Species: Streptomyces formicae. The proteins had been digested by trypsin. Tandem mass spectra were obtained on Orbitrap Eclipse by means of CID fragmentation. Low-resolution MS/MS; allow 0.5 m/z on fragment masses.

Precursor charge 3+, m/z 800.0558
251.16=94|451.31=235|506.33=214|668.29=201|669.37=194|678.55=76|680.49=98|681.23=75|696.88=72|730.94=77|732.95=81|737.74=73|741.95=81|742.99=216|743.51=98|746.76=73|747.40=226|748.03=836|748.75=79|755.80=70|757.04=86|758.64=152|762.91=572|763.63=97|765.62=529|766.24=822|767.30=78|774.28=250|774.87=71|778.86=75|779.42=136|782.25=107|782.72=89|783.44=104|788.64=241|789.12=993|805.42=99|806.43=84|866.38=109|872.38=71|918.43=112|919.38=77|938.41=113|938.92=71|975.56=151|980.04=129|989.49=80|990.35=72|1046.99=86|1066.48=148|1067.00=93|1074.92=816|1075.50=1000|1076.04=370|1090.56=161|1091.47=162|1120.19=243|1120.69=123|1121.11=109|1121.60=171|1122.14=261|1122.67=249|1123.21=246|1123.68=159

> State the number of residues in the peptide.
22 amino acid residues.

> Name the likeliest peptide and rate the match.
* LHGSENQGTDGLVTAIHGSYWR | 0.99

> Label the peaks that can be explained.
{"y(5)": 668.29, "y(6)": 805.42, "y(7)": 918.43, "y(8)": 989.49, "y(9)": 1090.56, "y(12)^2": 680.49, "y(13)^2": 737.74, "y(20)^2": 1074.92, "b(2)": 251.16, "b(7)": 766.24, "b(17)^2": 866.38, "y(3)-H2O or b(5)-H2O": 506.33, "y(14)^2 or b(16)-H2O^2": 788.64, "y(17)^2 or b(19)^2": 938.41, "b(7) M+1": 767.30, "y(7) M+1": 919.38}

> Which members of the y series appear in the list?
y5, y6, y7, y8, y9, y12, y13 and y20.

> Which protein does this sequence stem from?
Uncharacterized protein (KY5_6405c, A0A291QIZ3), residues 34 to 55.

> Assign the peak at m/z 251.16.
m/z 251.16 is due to b(2), that is, the first 2 residues (LH), charge 1+.

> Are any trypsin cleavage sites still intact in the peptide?
Missed sites: 0.